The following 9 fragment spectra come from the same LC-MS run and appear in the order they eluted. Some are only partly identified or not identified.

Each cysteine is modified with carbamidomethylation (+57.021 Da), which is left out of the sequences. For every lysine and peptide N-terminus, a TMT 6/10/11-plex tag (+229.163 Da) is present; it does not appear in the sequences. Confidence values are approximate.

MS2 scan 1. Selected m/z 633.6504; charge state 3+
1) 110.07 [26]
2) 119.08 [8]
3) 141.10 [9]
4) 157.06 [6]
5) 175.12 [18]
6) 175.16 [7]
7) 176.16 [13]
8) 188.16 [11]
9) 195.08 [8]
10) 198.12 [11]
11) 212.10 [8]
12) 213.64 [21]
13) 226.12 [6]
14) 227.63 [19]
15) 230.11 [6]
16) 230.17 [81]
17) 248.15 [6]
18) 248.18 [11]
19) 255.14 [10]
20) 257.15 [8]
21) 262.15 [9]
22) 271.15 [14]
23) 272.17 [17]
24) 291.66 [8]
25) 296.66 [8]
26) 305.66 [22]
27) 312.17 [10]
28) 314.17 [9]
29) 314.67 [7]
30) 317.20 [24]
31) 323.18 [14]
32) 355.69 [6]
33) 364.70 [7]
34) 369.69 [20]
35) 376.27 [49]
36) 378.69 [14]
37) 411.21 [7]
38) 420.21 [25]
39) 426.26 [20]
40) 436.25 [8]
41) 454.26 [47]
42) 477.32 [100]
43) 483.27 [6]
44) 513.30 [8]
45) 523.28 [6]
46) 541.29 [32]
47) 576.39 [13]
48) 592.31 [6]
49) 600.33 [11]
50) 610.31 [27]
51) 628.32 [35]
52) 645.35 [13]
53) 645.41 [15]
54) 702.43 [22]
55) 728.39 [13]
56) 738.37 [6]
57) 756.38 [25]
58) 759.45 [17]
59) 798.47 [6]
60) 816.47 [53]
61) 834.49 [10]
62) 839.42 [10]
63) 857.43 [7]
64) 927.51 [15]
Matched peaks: imm(H) = 110.07 | internal-QT-H2O = 212.10 | b2^2 = 227.63 | internal-QT = 230.11 | cleaved tag = 230.17 | b3-H2O^2 = 262.15 | b3^2 = 271.15 | b4-H2O^2 = 305.66 | b4^2 = 314.67 | b1 = 317.20 | b5-H2O^2 = 369.69 | y1 = 376.27 | b5^2 = 378.69 | b6-H2O^2 = 420.21 | a2 = 426.26 | b2-H2O = 436.25 | b2 = 454.26 | y2 = 477.32 | a3 = 513.30 | b3-H2O = 523.28 | b3 = 541.29 | y3 = 576.39 | a4 = 600.33 | b4-H2O = 610.31 | b4 = 628.32 | y4-H3PO4 = 645.41 | y5-H3PO4 = 702.43 | a5 = 728.39 | b5-H2O = 738.37 | b5 = 756.38 | y6-H3PO4 = 759.45 | y7-H3PO4 = 816.47 | b6-H2O = 839.42 | b6 = 857.43
Top hit: SHSSQTQGGGS[Phospho]VTK, probability 0.90 / SHSSQT[Phospho]QGGGSVTK, probability 0.05
Chemical formula: C69[13C]8H130N21[15N]2O30P
Termini: one end was not made by the enzyme
Residues the ladder does not order: Q7-S11

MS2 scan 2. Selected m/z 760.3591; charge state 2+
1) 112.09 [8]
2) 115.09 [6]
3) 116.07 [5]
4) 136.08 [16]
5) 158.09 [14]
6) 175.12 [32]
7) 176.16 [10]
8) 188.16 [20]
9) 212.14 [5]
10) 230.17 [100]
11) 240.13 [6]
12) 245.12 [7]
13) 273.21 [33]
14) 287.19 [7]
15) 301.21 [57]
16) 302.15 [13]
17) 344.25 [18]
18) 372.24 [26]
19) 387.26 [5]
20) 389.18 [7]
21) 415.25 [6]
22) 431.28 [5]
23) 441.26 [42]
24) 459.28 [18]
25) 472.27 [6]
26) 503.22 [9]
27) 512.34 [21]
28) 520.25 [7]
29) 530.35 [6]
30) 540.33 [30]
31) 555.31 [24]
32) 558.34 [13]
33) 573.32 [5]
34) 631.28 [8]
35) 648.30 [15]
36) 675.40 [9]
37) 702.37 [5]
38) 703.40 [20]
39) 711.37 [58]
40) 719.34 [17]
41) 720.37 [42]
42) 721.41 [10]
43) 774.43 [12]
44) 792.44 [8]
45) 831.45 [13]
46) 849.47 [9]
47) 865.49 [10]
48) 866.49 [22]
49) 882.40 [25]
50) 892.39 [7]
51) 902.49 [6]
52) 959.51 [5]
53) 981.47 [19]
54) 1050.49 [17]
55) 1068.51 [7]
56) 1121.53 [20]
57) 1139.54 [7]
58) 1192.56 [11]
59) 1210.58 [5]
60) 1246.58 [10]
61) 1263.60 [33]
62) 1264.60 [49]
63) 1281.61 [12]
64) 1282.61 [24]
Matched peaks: imm(R-NH3) = 112.09 | imm(Y) = 136.08 | y1-NH3 = 158.09 | y1 = 175.12 | cleaved tag = 230.17 | y2-NH3 = 245.12 | a1 = 273.21 | b1 = 301.21 | y3-NH3 = 302.15 | a2 = 344.25 | b2 = 372.24 | y4-NH3 = 389.18 | b3-H3PO4 = 441.26 | y6-NH3 = 503.22 | y6 = 520.25 | b4-H3PO4 = 540.33 | y8-NH3 = 631.28 | y8 = 648.30 | b5-H3PO4 = 703.40 | precursor-H3PO4^2 = 711.37 | y9 = 719.34 | b6-H3PO4 = 774.43 | b7-H3PO4 = 831.45 | y10 = 882.40 | b8-H3PO4 = 902.49 | b9-H3PO4 = 959.51 | y11 = 981.47 | y12-H3PO4 = 1050.49 | y13-H3PO4 = 1121.53
Top hit: AAS[Phospho]VYAGAGGSGSR, probability 0.99
Chemical formula: C57[13C]4H100N18[15N]O24P
Termini: one end was not made by the enzyme
Residues the ladder does not order: G7-A8, G9-S13

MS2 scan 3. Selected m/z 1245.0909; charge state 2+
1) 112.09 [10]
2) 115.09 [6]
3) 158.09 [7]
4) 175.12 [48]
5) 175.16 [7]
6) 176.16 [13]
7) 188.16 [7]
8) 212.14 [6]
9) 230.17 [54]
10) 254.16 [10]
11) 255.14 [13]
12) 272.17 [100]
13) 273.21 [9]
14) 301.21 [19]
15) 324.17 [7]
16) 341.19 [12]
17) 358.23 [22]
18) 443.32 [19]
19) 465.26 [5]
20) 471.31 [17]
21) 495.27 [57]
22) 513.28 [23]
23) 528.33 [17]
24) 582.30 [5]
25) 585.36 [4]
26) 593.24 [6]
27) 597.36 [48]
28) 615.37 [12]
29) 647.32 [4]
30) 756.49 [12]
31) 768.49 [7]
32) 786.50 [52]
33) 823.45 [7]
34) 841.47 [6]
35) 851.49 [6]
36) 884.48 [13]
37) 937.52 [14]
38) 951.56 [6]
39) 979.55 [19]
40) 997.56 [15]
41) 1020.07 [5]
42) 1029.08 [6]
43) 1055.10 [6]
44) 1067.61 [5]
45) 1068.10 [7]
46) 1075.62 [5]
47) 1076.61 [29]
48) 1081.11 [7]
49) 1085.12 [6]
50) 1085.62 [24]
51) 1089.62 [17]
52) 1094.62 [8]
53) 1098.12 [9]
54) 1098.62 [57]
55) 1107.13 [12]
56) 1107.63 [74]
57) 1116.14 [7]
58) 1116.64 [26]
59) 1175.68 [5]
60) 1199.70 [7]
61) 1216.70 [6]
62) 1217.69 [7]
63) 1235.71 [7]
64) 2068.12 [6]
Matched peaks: imm(R-NH3) = 112.09 | y1-NH3 = 158.09 | y1 = 175.12 | cleaved tag = 230.17 | y2-H2O = 254.16 | y2-NH3 = 255.14 | y2 = 272.17 | a1 = 273.21 | b1 = 301.21 | y3-H3PO4 = 341.19 | b2 = 358.23 | a3 = 443.32 | b3 = 471.31 | y5-H3PO4 = 495.27 | b4 = 528.33 | y5 = 593.24 | b5-H2O = 597.36 | b5 = 615.37 | b7-H2O = 823.45 | b7 = 841.47 | b8-H2O = 979.55 | b8 = 997.56 | b9-H2O = 1076.61 | b9 = 1094.62
Top hit: AGLGSPERPPKT[Phospho]S[Phospho]PGS[Phospho]PR, probability 0.95
Chemical formula: C92[13C]8H170N27[15N]2O38P3
Residues the ladder does not order: P6-E7, P10-S13, P14-S16

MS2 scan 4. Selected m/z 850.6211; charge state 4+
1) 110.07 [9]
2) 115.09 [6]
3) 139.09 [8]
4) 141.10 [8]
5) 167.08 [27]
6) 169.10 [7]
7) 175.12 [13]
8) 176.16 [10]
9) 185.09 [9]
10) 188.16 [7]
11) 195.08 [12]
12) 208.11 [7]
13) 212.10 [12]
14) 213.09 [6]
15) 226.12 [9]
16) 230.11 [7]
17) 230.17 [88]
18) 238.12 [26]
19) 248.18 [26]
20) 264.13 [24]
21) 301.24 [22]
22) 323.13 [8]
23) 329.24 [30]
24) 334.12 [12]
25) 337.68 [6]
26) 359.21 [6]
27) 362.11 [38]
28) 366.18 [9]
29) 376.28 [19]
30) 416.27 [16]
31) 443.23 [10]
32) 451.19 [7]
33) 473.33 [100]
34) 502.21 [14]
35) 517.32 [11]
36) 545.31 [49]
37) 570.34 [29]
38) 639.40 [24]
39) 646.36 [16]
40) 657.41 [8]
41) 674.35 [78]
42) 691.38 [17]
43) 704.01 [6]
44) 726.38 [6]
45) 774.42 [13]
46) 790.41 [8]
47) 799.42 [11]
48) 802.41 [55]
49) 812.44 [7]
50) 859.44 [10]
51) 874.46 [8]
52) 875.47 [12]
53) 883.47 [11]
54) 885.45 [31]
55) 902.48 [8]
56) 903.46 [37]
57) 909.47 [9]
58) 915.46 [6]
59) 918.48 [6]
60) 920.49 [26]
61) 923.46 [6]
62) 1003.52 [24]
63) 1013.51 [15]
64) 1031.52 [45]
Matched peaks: internal-PA-CO = 141.10 | internal-PA = 169.10 | internal-QT-H2O = 212.10 | internal-QP = 226.12 | internal-QT = 230.11 | cleaved tag = 230.17 | a1 = 301.24 | b1 = 329.24 | internal-PPS[Phospho] = 362.11 | y1 = 376.28 | b2 = 416.27 | y2 = 473.33 | a3 = 517.32 | b3 = 545.31 | y4-H3PO4 = 639.40 | a4 = 646.36 | b4 = 674.35 | a5 = 774.42 | b5 = 802.41 | a6 = 875.47 | b6-H2O = 885.45 | b6 = 903.46 | a7 = 1003.52 | b7-H2O = 1013.51 | b7 = 1031.52
Top hit: VSEEQTQPPS[Phospho]PAGAGM[Oxidation]STAMGRS[Phospho]PS[Phospho]PK, probability 0.30 / VSEEQTQPPSPAGAGM[Oxidation]S[Phospho]TAMGRS[Phospho]PS[Phospho]PK, probability 0.10 / VSEEQTQPPS[Phospho]PAGAGM[Oxidation]S[Phospho]TAMGRS[Phospho]PSPK, probability 0.10 / VSEEQTQPPS[Phospho]PAGAGM[Oxidation]S[Phospho]TAMGRSPS[Phospho]PK, probability 0.05 / something unlisted, probability 0.45

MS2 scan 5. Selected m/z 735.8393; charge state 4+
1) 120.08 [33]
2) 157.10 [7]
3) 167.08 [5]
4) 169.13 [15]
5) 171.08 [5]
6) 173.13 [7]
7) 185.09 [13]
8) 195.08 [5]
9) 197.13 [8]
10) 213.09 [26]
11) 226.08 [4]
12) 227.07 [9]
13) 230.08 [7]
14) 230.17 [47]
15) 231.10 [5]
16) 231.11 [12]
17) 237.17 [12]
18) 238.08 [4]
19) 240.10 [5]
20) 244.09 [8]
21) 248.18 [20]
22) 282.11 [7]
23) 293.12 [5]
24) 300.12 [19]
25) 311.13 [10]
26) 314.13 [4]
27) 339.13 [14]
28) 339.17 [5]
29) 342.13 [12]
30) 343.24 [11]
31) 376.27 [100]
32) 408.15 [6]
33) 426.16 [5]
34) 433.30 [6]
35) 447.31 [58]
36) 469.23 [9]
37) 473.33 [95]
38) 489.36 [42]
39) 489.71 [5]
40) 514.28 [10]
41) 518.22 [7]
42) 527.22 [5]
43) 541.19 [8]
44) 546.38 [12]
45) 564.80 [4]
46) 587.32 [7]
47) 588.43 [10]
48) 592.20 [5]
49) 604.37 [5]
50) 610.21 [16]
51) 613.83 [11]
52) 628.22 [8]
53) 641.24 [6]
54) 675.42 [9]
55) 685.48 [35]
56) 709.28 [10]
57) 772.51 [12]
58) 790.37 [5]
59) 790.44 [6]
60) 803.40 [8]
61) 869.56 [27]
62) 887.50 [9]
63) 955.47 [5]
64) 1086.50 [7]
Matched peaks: cleaved tag = 230.17 | internal-PDS-H2O = 282.11 | internal-PDS = 300.12 | internal-PDE = 342.13 | y1 = 376.27 | y2 = 447.31 | b3-H3PO4 = 514.28 | y3 = 546.38 | internal-PDSPDE = 641.24 | y4 = 675.42 | y5 = 790.44 | y6 = 887.50
Top hit: NS[Phospho]TLS[Phospho]DSGM[Oxidation]IDNLPDSPDEVAK via the M+1 peak, probability 0.20 / NST[Phospho]LS[Phospho]DSGM[Oxidation]IDNLPDSPDEVAK via the M+1 peak, probability 0.20 / NS[Phospho]TLSDS[Phospho]GM[Oxidation]IDNLPDSPDEVAK via the M+1 peak, probability 0.15 / NST[Phospho]LSDS[Phospho]GM[Oxidation]IDNLPDSPDEVAK via the M+1 peak, probability 0.15 / something unlisted, probability 0.30

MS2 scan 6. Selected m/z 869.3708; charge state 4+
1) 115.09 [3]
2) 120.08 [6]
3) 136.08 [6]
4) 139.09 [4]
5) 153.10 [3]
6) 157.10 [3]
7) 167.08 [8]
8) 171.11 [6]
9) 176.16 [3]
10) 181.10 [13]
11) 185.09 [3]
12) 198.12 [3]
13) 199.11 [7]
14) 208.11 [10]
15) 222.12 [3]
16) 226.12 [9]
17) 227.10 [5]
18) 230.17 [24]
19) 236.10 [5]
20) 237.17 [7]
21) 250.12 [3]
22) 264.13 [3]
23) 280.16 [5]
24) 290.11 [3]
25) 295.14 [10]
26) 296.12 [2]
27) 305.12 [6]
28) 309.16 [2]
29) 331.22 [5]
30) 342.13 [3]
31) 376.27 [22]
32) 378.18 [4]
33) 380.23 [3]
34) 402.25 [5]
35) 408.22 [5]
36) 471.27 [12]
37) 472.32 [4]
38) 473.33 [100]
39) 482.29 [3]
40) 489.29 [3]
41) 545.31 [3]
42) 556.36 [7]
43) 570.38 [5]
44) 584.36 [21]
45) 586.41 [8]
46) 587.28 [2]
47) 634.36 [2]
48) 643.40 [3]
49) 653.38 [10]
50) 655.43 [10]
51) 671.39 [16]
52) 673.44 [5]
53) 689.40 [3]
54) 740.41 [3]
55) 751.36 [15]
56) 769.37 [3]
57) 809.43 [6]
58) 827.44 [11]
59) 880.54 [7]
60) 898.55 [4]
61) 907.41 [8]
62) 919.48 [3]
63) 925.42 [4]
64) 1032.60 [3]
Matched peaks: imm(Y) = 136.08 | internal-VG = 157.10 | internal-PT-CO = 171.11 | internal-PT-H2O = 181.10 | internal-PQ-CO = 198.12 | internal-PT = 199.11 | internal-PQ = 226.12 | cleaved tag = 230.17 | y2^2 = 237.17 | b1 = 331.22 | y1 = 376.27 | b2 = 402.25 | b3-H2O = 471.27 | y2 = 473.33 | b3 = 489.29 | b4-H2O = 584.36 | y3 = 586.41 | y4-H2O = 655.43 | b5-H2O = 671.39 | y4 = 673.44 | b5 = 689.40 | y6-H2O = 880.54 | y6 = 898.55 | b7-H3PO4 = 925.42
Top hit: TASISS[Phospho]S[Phospho]PS[Phospho]EGT[Phospho]PTVGSYGCTPQSLPK, probability 0.20 / TASISS[Phospho]S[Phospho]PS[Phospho]EGTPTVGSYGCT[Phospho]PQSLPK, probability 0.15 / TASIS[Phospho]SS[Phospho]PS[Phospho]EGT[Phospho]PTVGSYGCTPQSLPK, probability 0.10 / TASIS[Phospho]SS[Phospho]PS[Phospho]EGTPTVGSYGCT[Phospho]PQSLPK, probability 0.10 / something unlisted, probability 0.45

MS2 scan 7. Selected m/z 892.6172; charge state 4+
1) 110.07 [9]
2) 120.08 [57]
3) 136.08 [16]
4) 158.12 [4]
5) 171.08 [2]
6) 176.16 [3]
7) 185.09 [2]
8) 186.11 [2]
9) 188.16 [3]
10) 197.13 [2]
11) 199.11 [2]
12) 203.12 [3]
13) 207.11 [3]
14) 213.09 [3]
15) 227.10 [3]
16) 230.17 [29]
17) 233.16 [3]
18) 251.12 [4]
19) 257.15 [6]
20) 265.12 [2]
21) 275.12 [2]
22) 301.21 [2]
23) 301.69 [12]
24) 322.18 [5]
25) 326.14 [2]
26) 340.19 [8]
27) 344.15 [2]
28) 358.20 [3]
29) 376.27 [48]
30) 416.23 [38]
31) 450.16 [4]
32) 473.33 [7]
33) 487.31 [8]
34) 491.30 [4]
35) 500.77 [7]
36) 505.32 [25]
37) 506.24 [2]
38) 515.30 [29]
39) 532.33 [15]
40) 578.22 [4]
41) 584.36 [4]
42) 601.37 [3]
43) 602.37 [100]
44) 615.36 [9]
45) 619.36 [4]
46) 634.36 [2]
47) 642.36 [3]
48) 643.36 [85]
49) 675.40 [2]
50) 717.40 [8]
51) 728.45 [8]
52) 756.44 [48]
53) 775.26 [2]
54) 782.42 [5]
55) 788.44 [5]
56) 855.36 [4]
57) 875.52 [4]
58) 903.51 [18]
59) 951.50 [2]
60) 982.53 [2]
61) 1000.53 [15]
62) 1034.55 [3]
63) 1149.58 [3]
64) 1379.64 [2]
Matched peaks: imm(H) = 110.07 | imm(F) = 120.08 | imm(Y) = 136.08 | internal-DP-CO = 185.09 | internal-PE-CO = 199.11 | internal-DP = 213.09 | internal-PE = 227.10 | cleaved tag = 230.17 | internal-HH = 275.12 | b1 = 301.21 | y3^2 = 301.69 | y1 = 376.27 | b2 = 416.23 | a3 = 487.31 | y2 = 505.32 | b3 = 515.30 | y3-H2O = 584.36 | y3 = 602.37 | a4 = 615.36 | b4 = 643.36 | y4 = 717.40 | a5 = 728.45 | b5 = 756.44 | y5 = 788.44 | a6 = 875.52 | b6 = 903.51 | y6 = 951.50 | b7 = 1034.55 | b8 = 1149.58 | b10 = 1379.64
Top hit: ADVQLFMDDDS[Phospho]YS[Phospho]HHS[Phospho]GLEYADPEK, probability 0.30 / ADVQLFMDDDSY[Phospho]S[Phospho]HHS[Phospho]GLEYADPEK, probability 0.20 / ADVQLFMDDDS[Phospho]Y[Phospho]SHHS[Phospho]GLEYADPEK, probability 0.20 / ADVQLFMDDDS[Phospho]Y[Phospho]S[Phospho]HHSGLEYADPEK, probability 0.15 / something unlisted, probability 0.15

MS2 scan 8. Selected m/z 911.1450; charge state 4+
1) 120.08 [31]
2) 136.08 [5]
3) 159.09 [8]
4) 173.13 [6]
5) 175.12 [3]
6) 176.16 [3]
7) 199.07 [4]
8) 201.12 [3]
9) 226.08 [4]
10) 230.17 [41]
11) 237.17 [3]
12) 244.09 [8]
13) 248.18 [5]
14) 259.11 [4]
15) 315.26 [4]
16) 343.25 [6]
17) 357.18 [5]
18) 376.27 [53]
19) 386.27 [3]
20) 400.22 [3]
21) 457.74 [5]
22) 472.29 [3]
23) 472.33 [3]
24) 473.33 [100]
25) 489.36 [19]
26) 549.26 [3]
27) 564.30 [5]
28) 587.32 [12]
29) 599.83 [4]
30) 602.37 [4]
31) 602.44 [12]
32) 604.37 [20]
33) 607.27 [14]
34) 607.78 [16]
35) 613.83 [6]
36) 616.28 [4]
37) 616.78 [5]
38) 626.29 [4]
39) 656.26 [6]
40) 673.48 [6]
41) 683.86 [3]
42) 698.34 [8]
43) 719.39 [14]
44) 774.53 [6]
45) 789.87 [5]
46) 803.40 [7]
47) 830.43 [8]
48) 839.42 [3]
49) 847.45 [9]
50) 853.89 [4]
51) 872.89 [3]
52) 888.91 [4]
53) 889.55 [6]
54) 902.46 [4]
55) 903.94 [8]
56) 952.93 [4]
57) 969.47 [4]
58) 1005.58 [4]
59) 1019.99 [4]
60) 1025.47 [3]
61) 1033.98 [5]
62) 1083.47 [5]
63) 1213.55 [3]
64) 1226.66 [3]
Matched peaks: imm(F) = 120.08 | internal-SL-CO = 173.13 | internal-SL = 201.12 | cleaved tag = 230.17 | y2^2 = 237.17 | internal-QD = 244.09 | a1 = 315.26 | b1 = 343.25 | internal-LQD = 357.18 | y1 = 376.27 | b2 = 472.29 | y2 = 473.33 | b8-H3PO4^2 = 564.30 | b3 = 587.32 | y3 = 604.37 | b9-H3PO4^2 = 613.83 | b10^2 = 698.34 | y4 = 719.39 | b12-H3PO4^2 = 789.87 | b5 = 803.40 | y5-NH3 = 830.43 | y5 = 847.45 | b13-H3PO4^2 = 853.89 | b6 = 902.46 | b9-H3PO4 = 1226.66
Top hit: LEDSEVRS[Phospho]VAS[Phospho]NQSEMEFS[Phospho]SLQDMPK, probability 0.35 / LEDSEVRS[Phospho]VAS[Phospho]NQSEMEFSS[Phospho]LQDMPK, probability 0.30 / LEDSEVRS[Phospho]VAS[Phospho]NQS[Phospho]EMEFSSLQDMPK, probability 0.30

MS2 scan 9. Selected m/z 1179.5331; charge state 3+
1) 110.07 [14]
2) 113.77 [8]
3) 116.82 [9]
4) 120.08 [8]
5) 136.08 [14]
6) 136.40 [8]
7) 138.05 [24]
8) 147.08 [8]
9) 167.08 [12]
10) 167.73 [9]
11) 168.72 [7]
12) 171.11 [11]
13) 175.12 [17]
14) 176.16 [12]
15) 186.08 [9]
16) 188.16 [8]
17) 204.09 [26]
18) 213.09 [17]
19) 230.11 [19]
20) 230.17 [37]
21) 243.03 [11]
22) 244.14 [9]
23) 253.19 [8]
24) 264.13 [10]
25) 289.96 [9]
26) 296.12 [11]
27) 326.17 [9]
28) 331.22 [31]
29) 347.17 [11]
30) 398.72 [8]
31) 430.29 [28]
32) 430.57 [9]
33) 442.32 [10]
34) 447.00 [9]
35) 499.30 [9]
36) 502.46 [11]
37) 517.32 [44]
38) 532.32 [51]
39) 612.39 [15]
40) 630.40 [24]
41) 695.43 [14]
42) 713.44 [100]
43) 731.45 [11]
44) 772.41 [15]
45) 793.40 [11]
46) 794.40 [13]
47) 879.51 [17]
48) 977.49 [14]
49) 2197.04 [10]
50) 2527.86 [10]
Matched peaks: imm(H) = 110.07 | imm(F) = 120.08 | y1 = 175.12 | internal-PD = 213.09 | internal-TQ = 230.11 | cleaved tag = 230.17 | internal-PDL = 326.17 | b1 = 331.22 | b2 = 430.29 | b3-H2O = 499.30 | b3 = 517.32 | y4 = 532.32 | b4-H2O = 612.39 | b4 = 630.40 | b5-H3PO4 = 713.44 | b5-H2O = 793.40 | b7-H3PO4 = 977.49
Top hit: TVSLT[Phospho]PS[Phospho]PTTQVETPDLVDHDNTS[Phospho]PLFR, probability 0.40 / TVSLT[Phospho]PS[Phospho]PTTQVET[Phospho]PDLVDHDNTSPLFR, probability 0.10 / something unlisted, probability 0.50

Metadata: Species: Homo sapiens. The sample: strain: KKU-213; material: biliary tract cancer cells; extract: IMAC phosphopeptide enrichment. Protein digestion was performed with trypsin. MS/MS acquired on Q Exactive.